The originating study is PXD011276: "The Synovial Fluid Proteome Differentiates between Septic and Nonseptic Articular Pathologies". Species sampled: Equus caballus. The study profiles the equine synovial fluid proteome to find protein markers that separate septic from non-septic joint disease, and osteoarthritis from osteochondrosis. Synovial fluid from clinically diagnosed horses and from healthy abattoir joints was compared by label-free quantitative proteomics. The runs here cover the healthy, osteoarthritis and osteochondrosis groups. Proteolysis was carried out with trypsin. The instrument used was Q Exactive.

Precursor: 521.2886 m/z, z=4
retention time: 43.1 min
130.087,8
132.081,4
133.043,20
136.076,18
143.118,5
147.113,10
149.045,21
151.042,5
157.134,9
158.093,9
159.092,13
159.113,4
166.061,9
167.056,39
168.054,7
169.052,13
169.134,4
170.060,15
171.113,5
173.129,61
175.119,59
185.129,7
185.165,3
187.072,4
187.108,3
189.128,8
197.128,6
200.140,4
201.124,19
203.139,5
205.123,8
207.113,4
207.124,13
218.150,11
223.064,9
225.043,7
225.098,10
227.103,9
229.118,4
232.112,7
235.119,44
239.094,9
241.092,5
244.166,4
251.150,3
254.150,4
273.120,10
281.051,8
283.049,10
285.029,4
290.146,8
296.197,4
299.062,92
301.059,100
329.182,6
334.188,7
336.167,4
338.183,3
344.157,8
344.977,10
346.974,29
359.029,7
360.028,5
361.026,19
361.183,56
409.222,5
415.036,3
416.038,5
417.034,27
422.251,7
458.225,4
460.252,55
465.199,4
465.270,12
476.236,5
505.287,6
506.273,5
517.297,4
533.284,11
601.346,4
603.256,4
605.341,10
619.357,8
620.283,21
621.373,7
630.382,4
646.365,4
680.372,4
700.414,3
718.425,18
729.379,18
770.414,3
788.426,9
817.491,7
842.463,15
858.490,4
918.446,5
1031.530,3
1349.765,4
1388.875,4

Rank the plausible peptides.
VPHSLALVPHLGQLC[Carbamidomethyl]VADR (99%)

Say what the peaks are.
m/z 175.119: y1
m/z 290.146: y2
m/z 361.183: y3
m/z 460.252: y4
m/z 620.283: y5
m/z 918.446: y8
m/z 1031.530: y9
m/z 197.128: b2
m/z 334.188: b3
m/z 605.341: b6
m/z 718.425: b7
m/z 817.491: b8
m/z 1349.765: b13
m/z 158.093: y1-NH3
m/z 273.120: y2-NH3
m/z 344.157: y3-NH3
m/z 603.256: y5-NH3
m/z 700.414: b7-H2O
m/z 517.297: b10-H2O++
m/z 169.134: a2
m/z 338.183: int HSL
m/z 409.222: int HSLA
m/z 506.273: int PHSLA
m/z 533.284: int PHLGQ
m/z 619.357: int PHSLAL
m/z 646.365: int PHLGQL
m/z 133.043: imm C(cam)

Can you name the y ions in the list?
y1, y2, y3, y4, y5, y8 and y9.